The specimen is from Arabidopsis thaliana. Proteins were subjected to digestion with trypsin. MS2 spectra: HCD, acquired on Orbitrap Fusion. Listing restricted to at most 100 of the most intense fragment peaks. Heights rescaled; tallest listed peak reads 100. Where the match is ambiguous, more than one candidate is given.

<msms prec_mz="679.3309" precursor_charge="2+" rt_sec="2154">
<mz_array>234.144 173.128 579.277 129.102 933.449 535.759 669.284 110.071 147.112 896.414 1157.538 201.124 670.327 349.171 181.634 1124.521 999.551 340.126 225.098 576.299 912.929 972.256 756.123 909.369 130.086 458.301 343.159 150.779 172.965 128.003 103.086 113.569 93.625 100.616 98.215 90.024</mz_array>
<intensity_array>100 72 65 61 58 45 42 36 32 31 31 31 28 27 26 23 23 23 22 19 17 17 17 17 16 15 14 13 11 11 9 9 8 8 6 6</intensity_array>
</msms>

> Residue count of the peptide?
Number of residues: 12.

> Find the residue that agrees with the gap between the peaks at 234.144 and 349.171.
With a residue mass of 115.027, aspartate (D) matches the gap of 115.027.

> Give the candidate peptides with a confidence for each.
SLSHDEINLDSK (near certain, 99%)

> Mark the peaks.
imm(H) 110.071
y1-H2O 129.102
y1-NH3 130.086
y1 147.112
a2 173.128
b2 201.124
internal-SH 225.098
y2 234.144
internal-SHD 340.126
internal-NLD 343.159
y3 349.171
y9 2+ 535.759
y5 576.299
y10 2+ 579.277
b6 669.284
p-H2O 2+ 670.327
b8 896.414
y8 933.449
b10 1124.521
y10 1157.538

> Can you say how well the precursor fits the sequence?
Expected m/z 679.3333; deviation -3.6 ppm.